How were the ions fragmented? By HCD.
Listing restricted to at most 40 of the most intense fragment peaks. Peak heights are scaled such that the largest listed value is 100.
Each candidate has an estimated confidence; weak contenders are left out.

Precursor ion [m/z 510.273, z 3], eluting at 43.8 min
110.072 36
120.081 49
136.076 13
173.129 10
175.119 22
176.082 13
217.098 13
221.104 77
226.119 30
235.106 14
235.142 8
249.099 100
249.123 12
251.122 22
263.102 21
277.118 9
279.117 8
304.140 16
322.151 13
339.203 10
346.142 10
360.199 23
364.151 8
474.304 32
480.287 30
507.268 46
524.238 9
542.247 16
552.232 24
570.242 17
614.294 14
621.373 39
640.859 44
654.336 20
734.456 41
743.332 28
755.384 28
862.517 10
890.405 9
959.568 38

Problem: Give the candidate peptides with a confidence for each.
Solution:
1. (-17.03)-QHPSHPQLFSIVR (confidence 99%)

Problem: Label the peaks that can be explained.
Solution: 175.119 [y1], 474.304 [y4], 621.373 [y5], 734.456 [y6], 862.517 [y7], 959.568 [y8], 480.287 [y8^2+], 640.859 [y11^2+], 249.099 [b2], 217.098 [b4^2+], 570.242 [b5], 552.232 [b5-18], 221.104 [a2], 542.247 [a5], 226.119 [int. PQ], 235.106 [int. FS], 304.140 [int. HPS-18], 322.151 [int. HPS], 339.203 [int. PQL], 110.072 [immonium H], 120.081 [immonium F]

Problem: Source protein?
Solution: Folliculin (FLCN, Q8NFG4), residues 110 to 122.

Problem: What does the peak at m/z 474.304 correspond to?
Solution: The ion observed at m/z 474.304 is y4. It represents the last 4 residues (SIVR), charge 1+.

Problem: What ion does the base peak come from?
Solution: At m/z 249.099: b2, corresponding to the first 2 residues (QH), charge 1+.